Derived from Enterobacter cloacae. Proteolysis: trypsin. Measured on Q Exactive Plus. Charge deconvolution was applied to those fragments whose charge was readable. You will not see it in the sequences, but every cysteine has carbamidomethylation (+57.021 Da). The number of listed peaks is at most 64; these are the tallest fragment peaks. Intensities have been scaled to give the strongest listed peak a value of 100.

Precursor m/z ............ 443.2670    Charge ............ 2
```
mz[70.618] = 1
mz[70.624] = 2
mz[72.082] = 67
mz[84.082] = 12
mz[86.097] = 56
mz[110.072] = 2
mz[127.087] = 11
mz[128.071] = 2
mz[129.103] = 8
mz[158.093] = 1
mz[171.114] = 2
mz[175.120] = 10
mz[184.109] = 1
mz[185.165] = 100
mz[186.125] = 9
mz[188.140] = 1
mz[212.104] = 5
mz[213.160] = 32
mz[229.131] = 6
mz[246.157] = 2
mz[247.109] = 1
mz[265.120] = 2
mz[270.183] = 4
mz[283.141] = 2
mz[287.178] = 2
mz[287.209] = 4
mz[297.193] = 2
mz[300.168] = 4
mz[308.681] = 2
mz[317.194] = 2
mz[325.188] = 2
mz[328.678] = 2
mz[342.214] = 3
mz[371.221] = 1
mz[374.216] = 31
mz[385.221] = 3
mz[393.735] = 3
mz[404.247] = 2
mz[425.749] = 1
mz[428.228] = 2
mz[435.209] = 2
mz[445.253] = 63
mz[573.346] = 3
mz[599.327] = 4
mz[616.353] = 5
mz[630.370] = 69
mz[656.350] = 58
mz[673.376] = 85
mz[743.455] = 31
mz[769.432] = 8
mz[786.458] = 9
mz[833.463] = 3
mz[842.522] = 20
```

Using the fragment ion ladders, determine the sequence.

In neutral form, the 2+ precursor at m/z 443.2670 has a mass of 884.519 Da.

In the y series, reading runs from the C-terminus and begins at water plus a proton (19.018):
y1 175.120: +156.102 = R
y2 246.157: +71.037 = A
y3 317.194: +71.037 = A
y4 374.216: +57.022 = G
y5 445.253: +71.037 = A
y6 616.353: +171.100 = K(+43.01)
y7 673.376: +57.023 = G
y8 786.458: +113.082 = L/I
What remains between the final y ion and the whole peptide (MH+)? 99.07 = V

Here is the b series, read from the N-terminus and starting from a proton (1.007):
b2 213.160: +212.153 = a mass that would fit L/I + V
b3 270.183: +57.023 = G

The matched peptide reads VLGK[Carbamyl]AGAAR and has a calculated mass of 884.519 Da. The ladders do not distinguish L from I.

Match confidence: 90%
Assignments:
- y1 +R, 175.120
- y2 +A, 246.157
- y3 +A, 317.194
- y4 +G, 374.216
- y5 +A, 445.253
- y6 +K[Carbamyl], 616.353
- y6^2, 308.681
- y7 +G, 673.376
- y8 +L, 786.458
- y8^2, 393.735
- b2 +VL, 213.160
- b3 +G, 270.183
- y1-NH3, 158.093
- y2-NH3, 229.131
- y3-NH3, 300.168
- y5-NH3, 428.228
- y6-NH3, 599.327
- y7-NH3, 656.350
- y7-NH3^2, 328.678
- y8-NH3, 769.432
- y8-NH3^2, 385.221
- a2, 185.165
- int LG, 171.114
- int LGK[Carbamyl], 342.214
- imm(V), 72.082
- imm(L/I), 86.097